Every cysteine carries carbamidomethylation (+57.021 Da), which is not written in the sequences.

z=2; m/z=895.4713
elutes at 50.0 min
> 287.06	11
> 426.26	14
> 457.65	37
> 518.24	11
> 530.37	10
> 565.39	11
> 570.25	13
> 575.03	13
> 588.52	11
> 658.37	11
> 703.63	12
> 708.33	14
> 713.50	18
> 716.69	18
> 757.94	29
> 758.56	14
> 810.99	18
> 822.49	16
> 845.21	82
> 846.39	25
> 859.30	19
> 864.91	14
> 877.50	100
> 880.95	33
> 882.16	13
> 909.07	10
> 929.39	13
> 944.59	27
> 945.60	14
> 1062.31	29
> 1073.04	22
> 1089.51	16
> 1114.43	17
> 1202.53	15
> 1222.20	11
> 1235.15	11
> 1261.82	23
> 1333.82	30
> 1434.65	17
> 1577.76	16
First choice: VLNDSFGLVSGLMTTVH
Estimated confidence: 0.90
Mods: none; Formula: C79H128N20O25S; Calculated mass: 1788.9080 Da; Cleavages seen: 10 of 16; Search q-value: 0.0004; From protein: Glyceraldehyde-3-phosphate dehydrogenase (gap, A0A5D0WNV3); Organism: Acetobacterium wieringae; Measured neutral mass: 1788.928 Da; Cleavage: one end was not made by the enzyme; Order not fixed by the main ion series: V1-L2, N3-S5, G7-L8, T15-H17
Fragment matches:
y4	457.65
y7	758.56
y8	845.21
y9	944.59
y11	1114.43
y12	1261.82
y15	1577.76
b11	1089.51
b12	1202.53
b13	1333.82
b14	1434.65
y5-H2O	570.25
b6-H2O	658.37

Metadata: Species listed for the study: Acetobacterium wieringae and Anaerotignum neopropionicum DSM 3847. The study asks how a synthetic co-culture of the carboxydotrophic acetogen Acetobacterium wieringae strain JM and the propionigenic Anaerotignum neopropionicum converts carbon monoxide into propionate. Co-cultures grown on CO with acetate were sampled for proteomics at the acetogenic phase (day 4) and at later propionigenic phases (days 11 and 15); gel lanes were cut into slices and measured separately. Experimental condition: strain: Acetobacterium wieringae strain JM + Anaerotignum neopropionicum DSM 3847; material: cell pellet; treatment: carbon monoxide with 20 mM acetate; medium: basal medium with 1 mM formate, 0.1 g/L yeast extract, 20 mM acetate, CO/N2/CO2 (50:30:20) headspace; time: day 15; extract: SDS lysate, in-gel trypsin digest; fraction: gel slice 2. Proteins were cut into peptides with trypsin. Note that the data were acquired on LTQ Orbitrap with CID fragmentation. The fragment scans are low resolution (about ±0.5 m/z).